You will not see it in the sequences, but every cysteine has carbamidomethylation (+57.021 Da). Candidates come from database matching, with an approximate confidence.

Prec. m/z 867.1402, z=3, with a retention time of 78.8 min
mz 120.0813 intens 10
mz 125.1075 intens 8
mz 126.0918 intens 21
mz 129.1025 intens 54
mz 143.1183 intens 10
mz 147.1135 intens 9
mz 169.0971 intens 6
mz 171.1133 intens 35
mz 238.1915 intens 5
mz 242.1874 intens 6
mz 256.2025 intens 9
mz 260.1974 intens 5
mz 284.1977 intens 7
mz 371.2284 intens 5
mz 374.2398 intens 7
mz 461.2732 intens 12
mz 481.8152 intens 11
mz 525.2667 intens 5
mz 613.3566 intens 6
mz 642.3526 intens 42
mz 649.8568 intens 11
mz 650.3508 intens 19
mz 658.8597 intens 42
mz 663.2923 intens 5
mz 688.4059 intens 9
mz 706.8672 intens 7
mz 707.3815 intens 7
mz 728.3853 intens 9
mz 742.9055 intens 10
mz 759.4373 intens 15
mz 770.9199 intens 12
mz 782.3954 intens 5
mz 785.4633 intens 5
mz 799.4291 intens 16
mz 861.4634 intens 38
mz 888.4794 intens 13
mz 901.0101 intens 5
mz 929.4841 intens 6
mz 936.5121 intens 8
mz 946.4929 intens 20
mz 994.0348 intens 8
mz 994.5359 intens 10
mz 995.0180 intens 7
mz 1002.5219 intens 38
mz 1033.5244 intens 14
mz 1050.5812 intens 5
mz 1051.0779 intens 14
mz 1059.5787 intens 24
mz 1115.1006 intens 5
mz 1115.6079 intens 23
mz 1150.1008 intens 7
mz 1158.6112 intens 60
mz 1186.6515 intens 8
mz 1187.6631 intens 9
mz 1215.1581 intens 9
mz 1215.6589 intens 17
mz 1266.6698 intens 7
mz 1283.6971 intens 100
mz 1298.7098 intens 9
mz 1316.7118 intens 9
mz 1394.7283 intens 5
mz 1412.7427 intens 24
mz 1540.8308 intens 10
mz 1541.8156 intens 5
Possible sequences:
- [+42.0106]-KISELDAFLKEPALNEANLSNLK, probability 99%
Calculated monoisotopic mass: 2598.3905 Da
Precursor mass error: +3.2 ppm
Protein: Proteasome activator complex subunit 1 (PSME1, Q06323)
Organism: Homo sapiens
Precursor neutral mass: 2598.399 Da
Order taken from the database: N18-L19
Matched peaks:
mz 120.0813 intens 10 "imm(F)"
mz 125.1075 intens 8 "unassigned"
mz 126.0918 intens 21 "unassigned"
mz 129.1025 intens 54 "y1-H2O"
mz 143.1183 intens 10 "a1"
mz 147.1135 intens 9 "y1"
mz 169.0971 intens 6 "int PA"
mz 171.1133 intens 35 "b1"
mz 238.1915 intens 5 "unassigned"
mz 242.1874 intens 6 "y2-H2O"
mz 256.2025 intens 9 "a2"
mz 260.1974 intens 5 "y2"
mz 284.1977 intens 7 "b2"
mz 371.2284 intens 5 "b3"
mz 374.2398 intens 7 "y3"
mz 461.2732 intens 12 "y4"
mz 481.8152 intens 11 "unassigned"
mz 525.2667 intens 5 "int PALNE"
mz 613.3566 intens 6 "b5"
mz 642.3526 intens 42 "y12(2+)"
mz 649.8568 intens 11 "b11-H2O(2+)"
mz 650.3508 intens 19 "b11-NH3(2+)"
mz 658.8597 intens 42 "b11(2+)"
mz 663.2923 intens 5 "unassigned"
mz 688.4059 intens 9 "y6"
mz 706.8672 intens 7 "y13(2+)"
mz 707.3815 intens 7 "b12(2+)"
mz 728.3853 intens 9 "b6"
mz 742.9055 intens 10 "b13(2+)"
mz 759.4373 intens 15 "y7"
mz 770.9199 intens 12 "y14(2+)"
mz 782.3954 intens 5 "b7-NH3"
mz 785.4633 intens 5 "unassigned"
mz 799.4291 intens 16 "b7"
mz 861.4634 intens 38 "p-NH3(3+)"
mz 888.4794 intens 13 "y8"
mz 901.0101 intens 5 "y16(2+)"
mz 929.4841 intens 6 "unassigned"
mz 936.5121 intens 8 "y17(2+)"
mz 946.4929 intens 20 "b8"
mz 994.0348 intens 8 "y18(2+)"
mz 994.5359 intens 10 "y18(2+) M+1"
mz 995.0180 intens 7 "unassigned"
mz 1002.5219 intens 38 "y9"
mz 1033.5244 intens 14 "unassigned"
mz 1050.5812 intens 5 "y19(2+)"
mz 1051.0779 intens 14 "unassigned"
mz 1059.5787 intens 24 "b9"
mz 1115.1006 intens 5 "y20(2+)"
mz 1115.6079 intens 23 "y10"
mz 1150.1008 intens 7 "y21-NH3(2+)"
mz 1158.6112 intens 60 "y21(2+)"
mz 1186.6515 intens 8 "y11"
mz 1187.6631 intens 9 "b10"
mz 1215.1581 intens 9 "y22(2+)"
mz 1215.6589 intens 17 "y22(2+) M+1"
mz 1266.6698 intens 7 "y12-NH3"
mz 1283.6971 intens 100 "y12"
mz 1298.7098 intens 9 "b11-H2O"
mz 1316.7118 intens 9 "b11"
mz 1394.7283 intens 5 "y13-H2O"
mz 1412.7427 intens 24 "y13"
mz 1540.8308 intens 10 "y14"
mz 1541.8156 intens 5 "unassigned"

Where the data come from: Sample origin: Homo sapiens. For digestion, trypsin was used. The spectra were recorded with HCD fragmentation.